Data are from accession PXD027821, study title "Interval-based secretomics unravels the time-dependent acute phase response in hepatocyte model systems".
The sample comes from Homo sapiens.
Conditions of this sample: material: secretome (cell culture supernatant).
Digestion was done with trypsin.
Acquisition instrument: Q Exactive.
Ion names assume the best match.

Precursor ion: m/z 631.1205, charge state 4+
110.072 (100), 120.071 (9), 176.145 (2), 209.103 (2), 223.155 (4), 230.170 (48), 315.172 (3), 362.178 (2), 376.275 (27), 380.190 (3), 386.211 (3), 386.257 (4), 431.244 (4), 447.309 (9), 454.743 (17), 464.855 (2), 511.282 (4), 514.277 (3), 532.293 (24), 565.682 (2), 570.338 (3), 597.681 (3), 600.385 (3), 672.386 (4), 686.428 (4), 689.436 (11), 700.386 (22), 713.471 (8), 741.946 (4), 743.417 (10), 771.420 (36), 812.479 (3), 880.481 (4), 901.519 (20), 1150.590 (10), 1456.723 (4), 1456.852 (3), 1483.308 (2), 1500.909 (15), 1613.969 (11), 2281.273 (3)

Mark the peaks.
y1 +K(tmt) at 376.275, y2 +A at 447.309, y4 +EL at 689.436, y6 +PD at 901.519, y8^2+ +IK(tmt) at 686.428, y9 +E at 1500.909, y10 +L at 1613.969, b2 +(tmt)-SN at 431.244, b3 +T at 532.293, b5 +PA at 700.386, b6 +A at 771.420, b7^2+ +H at 454.743, b8^2+ +L at 511.282, b9 +E at 1150.590, y9-H2O^2+ at 741.946, b3-H2O at 514.277, a5 at 672.386, AH internal at 209.103, HLE internal at 380.190, LEIK(tmt) internal at 713.471, imm. H at 110.072, whole tag at 230.170

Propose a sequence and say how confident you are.
(tmt)-SNTPAAHLEIK(tmt)PDELAK(tmt) (99%)

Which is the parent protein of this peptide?
SPATS2-like protein (SPATS2L, Q9NUQ6), residues 199 to 215.